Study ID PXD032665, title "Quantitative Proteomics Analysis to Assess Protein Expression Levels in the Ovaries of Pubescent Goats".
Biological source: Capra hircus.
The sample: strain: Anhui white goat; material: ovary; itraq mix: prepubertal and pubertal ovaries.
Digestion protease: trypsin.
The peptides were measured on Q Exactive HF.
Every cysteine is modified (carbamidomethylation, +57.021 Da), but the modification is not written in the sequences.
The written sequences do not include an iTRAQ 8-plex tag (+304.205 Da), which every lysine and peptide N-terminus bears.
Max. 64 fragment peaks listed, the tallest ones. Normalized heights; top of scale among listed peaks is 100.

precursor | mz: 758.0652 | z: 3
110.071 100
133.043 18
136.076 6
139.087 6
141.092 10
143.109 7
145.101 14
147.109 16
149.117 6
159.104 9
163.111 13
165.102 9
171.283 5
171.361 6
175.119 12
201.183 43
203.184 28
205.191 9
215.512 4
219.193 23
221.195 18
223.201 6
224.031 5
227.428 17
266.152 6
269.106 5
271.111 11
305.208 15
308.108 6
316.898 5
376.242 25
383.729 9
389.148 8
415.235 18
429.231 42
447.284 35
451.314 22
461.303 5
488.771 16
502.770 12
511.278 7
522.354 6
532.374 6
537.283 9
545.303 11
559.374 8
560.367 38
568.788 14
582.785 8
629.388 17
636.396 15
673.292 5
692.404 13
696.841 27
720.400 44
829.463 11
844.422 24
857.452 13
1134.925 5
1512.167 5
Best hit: AALCHFCIDMLNAK
Confidence in the match: almost certain
Elemental formula: C85[13C]14H162N26[15N]2O26S3
Theoretical neutral mass: 2271.1788 Da
Mass error: -2.2 ppm
Residues the ladder does not order: A1-A2, I8-D9, M10-L11
Peak assignments:
immonium H	110.071
b4	720.400
b5++	429.231
b3	560.367
b2	447.284
b9++	696.841
y1	451.314
immonium C(cam)	133.043
y3	636.396
a4	692.404
b5	857.452
b6++	502.770
a5	829.463
internal CID	389.148
b7++	582.785
y2	522.354
a3	532.374